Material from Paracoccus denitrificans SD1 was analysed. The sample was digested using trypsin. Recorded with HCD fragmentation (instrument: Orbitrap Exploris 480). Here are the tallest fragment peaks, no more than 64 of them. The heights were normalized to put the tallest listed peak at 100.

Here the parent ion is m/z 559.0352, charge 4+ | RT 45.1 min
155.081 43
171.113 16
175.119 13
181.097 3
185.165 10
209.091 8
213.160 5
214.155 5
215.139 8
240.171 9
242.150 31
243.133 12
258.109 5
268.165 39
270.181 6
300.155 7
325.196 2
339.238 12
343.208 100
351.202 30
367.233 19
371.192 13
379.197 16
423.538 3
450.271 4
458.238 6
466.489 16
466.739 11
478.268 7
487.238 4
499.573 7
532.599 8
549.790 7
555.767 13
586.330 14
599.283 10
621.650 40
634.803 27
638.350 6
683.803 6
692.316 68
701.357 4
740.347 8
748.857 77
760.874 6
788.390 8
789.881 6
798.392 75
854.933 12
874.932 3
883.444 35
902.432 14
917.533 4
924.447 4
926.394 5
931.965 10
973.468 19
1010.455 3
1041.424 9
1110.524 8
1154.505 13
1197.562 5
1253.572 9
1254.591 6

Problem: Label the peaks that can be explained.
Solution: internal PG = 155.08, internal GI = 171.11, y1 = 175.12, internal IV-CO = 185.17, internal IV = 213.16, a3 = 214.16, internal IE-CO = 215.14, b3 = 242.15, internal IE = 243.13, internal PGI = 268.17, internal GIV = 270.18, internal GIE = 300.16, y3-H2O = 325.20, y3 = 343.21, internal PGIV = 367.23, b4 = 371.19, y12^3 = 423.54, y4 = 458.24, y9^2 = 487.24, y14^3 = 499.57, y15^3 = 532.60, y10^2 = 555.77, y5 = 586.33, y11^2 = 599.28, y18^3 = 621.65, y12^2 = 634.80, b7 = 638.35, y13-NH3^2 = 683.80, y13^2 = 692.32, y6 = 701.36, y14-NH3^2 = 740.35, y14^2 = 748.86, y7 = 788.39, y15-NH3^2 = 789.88, y15^2 = 798.39, y16^2 = 854.93, y17-NH3^2 = 874.93, y17^2 = 883.44, y8 = 902.43, y18^2 = 931.97, y9 = 973.47, y10 = 1110.52, y11 = 1197.56

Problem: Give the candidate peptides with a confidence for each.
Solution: AGIEPGIVIDASHANSDKDPAR (confident, 99%)

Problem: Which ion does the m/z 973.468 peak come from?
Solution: What appears at m/z 973.468 is y9, namely the last 9 residues (ANSDKDPAR), charge 1+.